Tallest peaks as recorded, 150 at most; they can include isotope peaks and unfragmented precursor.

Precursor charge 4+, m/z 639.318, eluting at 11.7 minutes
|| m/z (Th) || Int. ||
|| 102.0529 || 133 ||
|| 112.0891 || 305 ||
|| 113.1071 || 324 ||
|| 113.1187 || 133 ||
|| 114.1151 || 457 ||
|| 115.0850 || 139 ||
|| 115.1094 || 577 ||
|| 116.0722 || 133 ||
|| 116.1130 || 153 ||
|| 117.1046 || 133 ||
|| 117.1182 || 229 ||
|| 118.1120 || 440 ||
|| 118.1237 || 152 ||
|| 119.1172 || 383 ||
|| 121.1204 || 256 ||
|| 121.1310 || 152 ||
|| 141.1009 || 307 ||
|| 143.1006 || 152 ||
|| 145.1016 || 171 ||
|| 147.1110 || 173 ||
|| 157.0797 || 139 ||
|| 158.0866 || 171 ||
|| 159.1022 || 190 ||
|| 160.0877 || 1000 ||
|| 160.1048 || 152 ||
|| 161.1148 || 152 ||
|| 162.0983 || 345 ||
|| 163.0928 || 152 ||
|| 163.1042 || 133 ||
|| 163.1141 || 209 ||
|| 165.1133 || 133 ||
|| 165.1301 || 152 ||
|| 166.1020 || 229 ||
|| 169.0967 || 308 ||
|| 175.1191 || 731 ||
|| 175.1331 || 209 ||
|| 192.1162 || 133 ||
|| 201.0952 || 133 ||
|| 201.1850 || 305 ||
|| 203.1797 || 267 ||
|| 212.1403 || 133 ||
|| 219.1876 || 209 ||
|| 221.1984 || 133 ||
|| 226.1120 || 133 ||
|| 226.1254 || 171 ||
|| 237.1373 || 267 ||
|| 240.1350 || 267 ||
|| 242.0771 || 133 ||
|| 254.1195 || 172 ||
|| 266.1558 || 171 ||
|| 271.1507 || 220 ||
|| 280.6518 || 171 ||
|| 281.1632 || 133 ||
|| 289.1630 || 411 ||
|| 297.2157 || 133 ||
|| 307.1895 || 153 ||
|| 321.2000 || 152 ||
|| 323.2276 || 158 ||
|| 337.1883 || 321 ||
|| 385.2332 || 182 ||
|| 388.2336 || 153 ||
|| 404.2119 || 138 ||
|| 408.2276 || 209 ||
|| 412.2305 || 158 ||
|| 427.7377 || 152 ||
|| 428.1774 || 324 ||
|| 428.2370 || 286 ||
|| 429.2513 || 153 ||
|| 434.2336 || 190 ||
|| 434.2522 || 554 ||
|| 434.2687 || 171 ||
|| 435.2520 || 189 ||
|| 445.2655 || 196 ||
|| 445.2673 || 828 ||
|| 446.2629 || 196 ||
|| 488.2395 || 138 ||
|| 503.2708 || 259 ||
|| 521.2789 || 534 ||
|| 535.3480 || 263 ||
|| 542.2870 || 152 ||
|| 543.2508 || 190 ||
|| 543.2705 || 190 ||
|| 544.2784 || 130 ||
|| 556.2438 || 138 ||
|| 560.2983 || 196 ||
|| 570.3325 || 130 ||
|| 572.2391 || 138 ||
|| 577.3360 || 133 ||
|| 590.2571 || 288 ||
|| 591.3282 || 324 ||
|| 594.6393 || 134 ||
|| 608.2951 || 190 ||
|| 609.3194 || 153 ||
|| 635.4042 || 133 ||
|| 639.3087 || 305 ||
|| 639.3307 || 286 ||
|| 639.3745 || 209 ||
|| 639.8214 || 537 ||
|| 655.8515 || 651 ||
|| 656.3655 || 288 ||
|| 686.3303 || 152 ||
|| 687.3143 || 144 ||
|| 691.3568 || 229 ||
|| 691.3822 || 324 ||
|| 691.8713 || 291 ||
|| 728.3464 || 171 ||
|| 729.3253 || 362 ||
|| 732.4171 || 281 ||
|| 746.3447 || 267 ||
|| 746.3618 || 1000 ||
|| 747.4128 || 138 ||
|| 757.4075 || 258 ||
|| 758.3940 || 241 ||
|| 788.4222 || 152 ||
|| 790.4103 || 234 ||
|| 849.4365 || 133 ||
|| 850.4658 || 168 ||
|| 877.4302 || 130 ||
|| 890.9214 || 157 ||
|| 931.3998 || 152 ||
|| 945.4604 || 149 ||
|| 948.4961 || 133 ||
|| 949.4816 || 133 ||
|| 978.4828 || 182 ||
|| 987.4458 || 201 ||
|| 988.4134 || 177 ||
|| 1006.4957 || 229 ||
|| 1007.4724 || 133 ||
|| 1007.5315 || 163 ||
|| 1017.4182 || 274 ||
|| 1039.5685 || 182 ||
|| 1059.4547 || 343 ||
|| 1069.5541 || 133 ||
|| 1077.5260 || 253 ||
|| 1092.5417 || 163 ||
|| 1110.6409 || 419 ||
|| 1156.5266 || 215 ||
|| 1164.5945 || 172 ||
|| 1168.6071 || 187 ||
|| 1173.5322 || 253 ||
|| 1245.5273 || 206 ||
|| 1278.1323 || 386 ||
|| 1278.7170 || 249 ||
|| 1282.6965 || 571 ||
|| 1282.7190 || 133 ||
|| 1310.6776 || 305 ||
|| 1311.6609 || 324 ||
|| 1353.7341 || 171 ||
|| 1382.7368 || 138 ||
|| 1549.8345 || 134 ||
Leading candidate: [iTRAQ8plex]-ESPRPPAAAEAPAGSDGEDGGRR (confident)
Molecular formula: C97[13C]7H168N35[15N]O39 | Calculated monoisotopic mass: 2553.2475 Da | Intensity explained: 40% | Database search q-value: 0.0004 | Observed mass: 2553.243 Da | Residues the ladder does not order: P3-R4, P5-A7, P12-A13, G14-D16, G17-E18, G20-R22
Labelled peaks: 175.1191 = y1, 445.2655 = y4, 560.2983 = y5, 280.6518 = y5^2, 746.3618 = y7, 1173.5322 = y12, 687.3143 = y14^2, 890.9214 = y19^2, 434.2522 = b1, 521.2789 = b2, 1039.5685 = b7, 1110.6409 = b8, 591.3282 = b9^2, 1310.6776 = b10, 655.8515 = b10^2, 691.3822 = b11^2, 1549.8345 = b13, 428.2370 = y4-NH3, 542.2870 = y5-H2O, 543.2705 = y5-NH3, 728.3464 = y7-H2O, 729.3253 = y7-NH3, 931.3998 = y9-NH3, 987.4458 = y10-H2O, 988.4134 = y10-NH3, 1059.4547 = y11-NH3, 1156.5266 = y12-NH3, 503.2708 = b2-H2O, 757.4075 = b4-NH3, 427.7377 = b5-NH3^2, 1282.7190 = a10, 240.1350 = int PAA, 271.1507 = int GGR, 337.1883 = int PPAA, 408.2276 = int PPAAA, 428.1774 = int PAGSD, 112.0891 = Imm-R-NH3, 113.1071 = reporter ion, 113.1187 = reporter ion, 114.1151 = reporter ion, 115.1094 = reporter ion, 116.1130 = reporter ion, 117.1046 = reporter ion, 117.1182 = reporter ion, 118.1120 = reporter ion, 119.1172 = reporter ion, 121.1204 = reporter ion, 435.2520 = b1 iso1, 544.2784 = y5-NH3 iso1

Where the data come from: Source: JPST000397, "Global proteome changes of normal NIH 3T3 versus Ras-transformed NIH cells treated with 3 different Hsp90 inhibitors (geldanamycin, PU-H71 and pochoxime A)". Biological source: Mus musculus. Sample conditions: material: cultured fibroblast cells; time: 24 h treatment; medium: DMEM with 10% fetal bovine serum; mixed in run: normal NIH-3T3 and Ras-transformed NIH-3T3 cells treated with vehicle (DMSO), geldanamycin, PU-H71 or pochoxime A. The sample was digested using trypsin. The mass spectrometer was TripleTOF 5600.